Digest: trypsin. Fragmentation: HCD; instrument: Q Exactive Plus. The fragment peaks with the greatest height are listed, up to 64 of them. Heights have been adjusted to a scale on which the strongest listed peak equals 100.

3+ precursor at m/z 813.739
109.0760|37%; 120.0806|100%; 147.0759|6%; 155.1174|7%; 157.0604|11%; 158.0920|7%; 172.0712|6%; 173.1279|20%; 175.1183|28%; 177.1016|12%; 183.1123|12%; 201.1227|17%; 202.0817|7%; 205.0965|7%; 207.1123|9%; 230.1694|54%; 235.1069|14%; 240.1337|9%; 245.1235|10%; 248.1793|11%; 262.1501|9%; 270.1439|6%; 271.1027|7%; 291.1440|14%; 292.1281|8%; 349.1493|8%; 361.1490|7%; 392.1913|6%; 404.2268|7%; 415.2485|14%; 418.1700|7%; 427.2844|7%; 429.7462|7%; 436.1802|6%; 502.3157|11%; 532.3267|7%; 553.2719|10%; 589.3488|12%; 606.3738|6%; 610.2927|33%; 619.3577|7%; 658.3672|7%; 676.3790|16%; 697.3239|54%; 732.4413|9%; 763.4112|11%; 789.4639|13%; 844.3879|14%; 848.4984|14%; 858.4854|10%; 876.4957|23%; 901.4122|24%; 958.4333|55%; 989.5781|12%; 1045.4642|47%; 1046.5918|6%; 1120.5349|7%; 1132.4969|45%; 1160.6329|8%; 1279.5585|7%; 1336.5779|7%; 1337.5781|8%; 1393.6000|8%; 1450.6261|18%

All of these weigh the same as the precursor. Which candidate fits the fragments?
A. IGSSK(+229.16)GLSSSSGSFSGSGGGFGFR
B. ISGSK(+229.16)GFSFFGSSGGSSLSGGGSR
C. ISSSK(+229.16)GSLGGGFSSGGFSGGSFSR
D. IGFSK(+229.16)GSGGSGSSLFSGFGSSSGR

C, that is, ISSSK(+229.16)GSLGGGFSSGGFSGGSFSR.

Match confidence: near certain, 99%
Annotated peaks: 120.0806 is imm(F), 158.0920 is y1-NH3, 172.0712 is internal GGG, 173.1279 is a2, 175.1183 is y1, 177.1016 is internal GF-CO, 183.1123 is b2-H2O, 201.1227 is b2, 202.0817 is internal SGG, 205.0965 is internal GF, 207.1123 is internal FS-CO, 230.1694 is whole tag, 235.1069 is internal FS, 245.1235 is y2-NH3, 262.1501 is y2, 270.1439 is b3-H2O, 292.1281 is internal GFS, 349.1493 is internal GGFS, 392.1913 is y3-NH3, 429.7462 is b7-H2O^2, 502.3157 is internal SK(+229.16)G, 532.3267 is internal SSK(+229.16), 553.2719 is y5, 589.3488 is internal SSK(+229.16)G, 610.2927 is y6, 619.3577 is internal SSSK(+229.16), 697.3239 is y7, 732.4413 is b5, 789.4639 is b6, 844.3879 is y8, 848.4984 is a7, 858.4854 is b7-H2O, 876.4957 is b7, 901.4122 is y9, 958.4333 is y10, 989.5781 is b8, 1045.4642 is y11, 1046.5918 is b9, 1132.4969 is y12, 1160.6329 is b11, 1279.5585 is y13, 1336.5779 is y14, 1337.5781 is y14 isotope, 1393.6000 is y15, 1450.6261 is y16